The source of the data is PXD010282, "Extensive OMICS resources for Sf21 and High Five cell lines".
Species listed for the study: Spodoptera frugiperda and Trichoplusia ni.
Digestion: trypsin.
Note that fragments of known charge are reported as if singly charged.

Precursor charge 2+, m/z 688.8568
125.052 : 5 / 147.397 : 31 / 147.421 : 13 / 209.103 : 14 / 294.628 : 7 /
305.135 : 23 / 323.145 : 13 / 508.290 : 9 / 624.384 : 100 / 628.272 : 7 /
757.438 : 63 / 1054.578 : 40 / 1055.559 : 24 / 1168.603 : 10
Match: HANPAEPPPPPPR - good
Mods: none | Error: -0.5 ppm | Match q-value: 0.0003 | Source protein: La-related protein 1-like (LOC113508673, A0A7E5X2W4) | Position in protein: 921-933 | Taxon: Trichoplusia ni | Measured neutral mass: 1375.699 Da | Order taken from the database: H1-A2, P4-E6, P7-R13
Peaks accounted for: 757.44 y7, 1054.58 y10, 1168.60 y11, 209.10 b2, 323.15 b3, 305.14 b3-H2O